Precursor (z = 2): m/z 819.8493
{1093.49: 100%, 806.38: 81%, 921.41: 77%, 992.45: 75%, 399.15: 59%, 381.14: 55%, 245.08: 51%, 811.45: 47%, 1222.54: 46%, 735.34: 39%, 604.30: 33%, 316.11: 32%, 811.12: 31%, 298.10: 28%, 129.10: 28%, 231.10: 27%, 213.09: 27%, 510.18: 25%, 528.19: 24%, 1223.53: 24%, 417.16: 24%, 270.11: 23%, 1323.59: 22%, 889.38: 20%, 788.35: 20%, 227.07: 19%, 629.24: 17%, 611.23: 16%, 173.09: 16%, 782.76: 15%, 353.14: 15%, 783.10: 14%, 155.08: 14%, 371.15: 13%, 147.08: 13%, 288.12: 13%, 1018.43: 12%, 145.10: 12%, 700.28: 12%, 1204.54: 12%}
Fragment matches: {"y5": 604.30, "y6": 735.34, "y7": 806.38, "y8": 921.41, "y9": 992.45, "y10": 1093.49, "y11": 1222.54, "y12": 1323.59, "b2": 245.08, "b3": 316.11, "b4": 417.16, "b2-H2O": 227.07, "b3-H2O": 298.10, "b4-H2O": 399.15, "b5-H2O": 528.19, "b6-H2O": 629.24, "b7-H2O": 700.28, "a3": 288.12, "internal AT-CO": 145.10, "internal AT-H2O": 155.08, "internal AT": 173.09, "internal TE-H2O": 213.09, "internal TE": 231.10}
Peptide call: EDATETADAMNREVS (prob. 99%)
Modifications: none
Molecular formula: C63H103N19O30S
Calculated mass: 1637.6839 Da
Explained intensity: 69%
Observed mass: 1637.684 Da

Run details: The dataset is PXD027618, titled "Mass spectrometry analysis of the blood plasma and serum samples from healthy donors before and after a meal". Sample: Homo sapiens. Sample details: material: blood serum; clinical group: healthy; extract: endogenous peptides (below 10 kDa ultrafiltrate, C18 desalted). The peptides were measured without protease digestion. Instrument = Q Exactive HF.